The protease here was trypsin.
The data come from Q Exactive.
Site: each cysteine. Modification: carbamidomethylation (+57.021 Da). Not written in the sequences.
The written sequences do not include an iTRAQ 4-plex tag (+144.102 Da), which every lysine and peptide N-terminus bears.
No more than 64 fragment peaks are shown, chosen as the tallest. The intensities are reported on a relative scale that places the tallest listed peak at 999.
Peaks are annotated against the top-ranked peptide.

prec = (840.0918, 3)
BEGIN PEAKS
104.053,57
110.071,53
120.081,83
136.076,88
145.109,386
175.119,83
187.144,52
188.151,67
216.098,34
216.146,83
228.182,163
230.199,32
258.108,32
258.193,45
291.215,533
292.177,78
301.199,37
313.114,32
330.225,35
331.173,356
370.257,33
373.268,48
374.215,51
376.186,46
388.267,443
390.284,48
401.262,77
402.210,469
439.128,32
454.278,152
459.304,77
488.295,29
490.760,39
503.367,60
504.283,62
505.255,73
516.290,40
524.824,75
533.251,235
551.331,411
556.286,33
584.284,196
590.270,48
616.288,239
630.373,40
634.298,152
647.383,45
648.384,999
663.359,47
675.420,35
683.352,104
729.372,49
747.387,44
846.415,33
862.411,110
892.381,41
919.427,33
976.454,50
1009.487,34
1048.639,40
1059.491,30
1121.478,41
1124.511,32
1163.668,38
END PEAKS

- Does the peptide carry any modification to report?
  No, nothing to report.

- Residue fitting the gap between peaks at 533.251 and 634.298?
  The residue mass of threonine (T) is 101.048, which matches the gap of 101.047.

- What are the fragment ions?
  291.215 is y1 +K | 454.278 is y2 +Y | 551.331 is y3 +P | 648.384 is y4 +P | 1048.639 is y7 +AGK | 524.824 is y7²⁺ | 1163.668 is y8 +D | 216.146 is b1 +A | 331.173 is b2 +D | 402.210 is b3 +A | 533.251 is b4 +M | 634.298 is b5 +T | 747.387 is b6 +L | 862.411 is b7 +D | 919.427 is b8 +G | 976.454 is b9 +G | 630.373 is y4-H2O | 616.288 is b5-H2O | 729.372 is b6-H2O | 1059.491 is b10-H2O | 188.151 is a1 | 374.215 is a3 | 505.255 is a4 | 216.098 is int GGT | 330.225 is int GK | 370.257 is int KP | 401.262 is int AGK | 516.290 is int DAGK | 104.053 is immonium M | 120.081 is immonium F | 136.076 is immonium Y | 145.109 is tag ion

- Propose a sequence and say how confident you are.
  ADAMTLDGGTMFDAGKPPYK, probability 99%